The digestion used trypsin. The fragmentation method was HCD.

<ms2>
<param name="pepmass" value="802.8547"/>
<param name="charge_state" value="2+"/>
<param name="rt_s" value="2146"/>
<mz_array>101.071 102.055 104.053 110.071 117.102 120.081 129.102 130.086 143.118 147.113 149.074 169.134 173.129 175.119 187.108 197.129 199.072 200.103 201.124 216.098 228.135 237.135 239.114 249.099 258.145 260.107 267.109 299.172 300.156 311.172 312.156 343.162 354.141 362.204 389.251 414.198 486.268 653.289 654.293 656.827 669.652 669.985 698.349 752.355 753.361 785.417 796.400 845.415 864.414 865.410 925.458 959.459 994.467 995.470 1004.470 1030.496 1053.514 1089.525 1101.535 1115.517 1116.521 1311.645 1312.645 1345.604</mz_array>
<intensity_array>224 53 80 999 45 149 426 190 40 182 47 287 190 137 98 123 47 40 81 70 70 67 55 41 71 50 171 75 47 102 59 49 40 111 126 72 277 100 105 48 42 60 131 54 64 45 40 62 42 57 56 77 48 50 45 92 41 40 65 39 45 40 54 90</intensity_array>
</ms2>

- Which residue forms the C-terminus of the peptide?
  Arginine [R].

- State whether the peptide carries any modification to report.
  None to report.

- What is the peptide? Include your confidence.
  MQDEAANFPDPVDR, probability 0.99

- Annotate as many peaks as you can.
  101.071 immonium Q, 102.055 immonium E, 104.053 immonium M, 120.081 immonium F, 175.119 y(1), 260.107 b(2), 486.268 y(4), 698.349 y(6), 845.415 y(7), 959.459 y(8), 1030.496 y(9), 1101.535 y(10), 1345.604 y(12)

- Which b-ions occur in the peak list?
  b2.

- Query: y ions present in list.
  y1, y4, y6, y7, y8, y9, y10 and y12.

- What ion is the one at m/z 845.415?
  m/z 845.415 is y(7): the last 7 residues (FPDPVDR), charge 1+.

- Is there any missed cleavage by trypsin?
  Zero missed sites.